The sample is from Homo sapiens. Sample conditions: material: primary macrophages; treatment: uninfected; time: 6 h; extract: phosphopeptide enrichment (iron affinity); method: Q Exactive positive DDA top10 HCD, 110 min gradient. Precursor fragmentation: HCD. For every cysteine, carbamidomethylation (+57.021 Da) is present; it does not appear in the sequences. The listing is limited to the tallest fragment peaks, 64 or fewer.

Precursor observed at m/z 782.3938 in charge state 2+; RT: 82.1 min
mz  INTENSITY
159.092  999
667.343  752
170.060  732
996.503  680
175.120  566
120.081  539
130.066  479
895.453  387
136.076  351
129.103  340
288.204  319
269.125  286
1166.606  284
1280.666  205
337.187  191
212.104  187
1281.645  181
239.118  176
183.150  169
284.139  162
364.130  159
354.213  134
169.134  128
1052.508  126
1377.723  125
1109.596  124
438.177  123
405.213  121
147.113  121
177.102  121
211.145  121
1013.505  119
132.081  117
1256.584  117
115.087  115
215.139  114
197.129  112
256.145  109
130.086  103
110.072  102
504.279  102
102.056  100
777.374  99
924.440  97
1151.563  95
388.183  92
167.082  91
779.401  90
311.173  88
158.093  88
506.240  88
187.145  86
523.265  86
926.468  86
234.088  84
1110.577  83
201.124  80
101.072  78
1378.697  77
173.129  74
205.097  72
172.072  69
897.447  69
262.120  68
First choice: WPNGLTLDYVTER
Probability correct: 99%
PTMs: none
Formula: C71H106N18O22
Precursor mass error: +0.1 ppm
Cleavages seen: 10 of 12
Protein: Prolow-density lipoprotein receptor-related protein 1 (LRP1, Q07954)
Protein positions: 3190-3202
Residues the ladder does not order: L7-D8, T11-E12
Annotated peaks:
imm E: 102.056
imm Y: 136.076
y1-NH3: 158.093
imm W: 159.092
internal NG: 172.072
internal VT-CO: 173.129
y1: 175.120
internal LT-CO: 187.145
internal LT-H2O: 197.129
internal VT: 201.124
internal PN: 212.104
internal LT: 215.139
a2: 256.145
internal PNG: 269.125
b2: 284.139
y3-NH3: 388.183
y3: 405.213
b4-NH3: 438.177
y4: 504.279
y5: 667.343
y7: 895.453
b8: 897.447
y8: 996.503
y9: 1109.596
y10: 1166.606
y11: 1280.666
y12: 1377.723